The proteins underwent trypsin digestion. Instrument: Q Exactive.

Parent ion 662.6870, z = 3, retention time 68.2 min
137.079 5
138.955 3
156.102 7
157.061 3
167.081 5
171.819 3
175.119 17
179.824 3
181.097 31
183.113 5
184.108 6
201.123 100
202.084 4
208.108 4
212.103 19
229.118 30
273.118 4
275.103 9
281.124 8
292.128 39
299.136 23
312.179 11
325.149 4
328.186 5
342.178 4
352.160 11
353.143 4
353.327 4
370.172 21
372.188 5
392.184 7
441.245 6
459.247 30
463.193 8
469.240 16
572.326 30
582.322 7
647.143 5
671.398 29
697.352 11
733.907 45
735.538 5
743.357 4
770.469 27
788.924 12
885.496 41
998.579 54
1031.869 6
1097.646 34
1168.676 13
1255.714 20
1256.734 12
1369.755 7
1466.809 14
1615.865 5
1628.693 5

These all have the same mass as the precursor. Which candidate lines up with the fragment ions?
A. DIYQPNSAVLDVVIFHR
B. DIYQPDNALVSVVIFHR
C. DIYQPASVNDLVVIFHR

A.

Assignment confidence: near certain
Fragment matches: 175.119 is y1 | 184.108 is int. PN-28 | 201.123 is a2 | 202.084 is int. NS | 212.103 is int. PN | 229.118 is b2 | 273.118 is int. NSA | 281.124 is int. PNS-18 | 292.128 is int. YQ | 299.136 is int. PNS | 312.179 is y2 | 328.186 is int. VLD | 370.172 is int. PNSA | 372.188 is int. NSAV | 392.184 is b3 | 459.247 is y3 | 469.240 is int. PNSAV | 572.326 is y4 | 582.322 is int. PNSAVL | 671.398 is y5 | 733.907 is y13(2+) | 770.469 is y6 | 788.924 is y14-18(2+) | 885.496 is y7 | 998.579 is y8 | 1097.646 is y9 | 1168.676 is y10 | 1255.714 is y11 | 1369.755 is y12 | 1466.809 is y13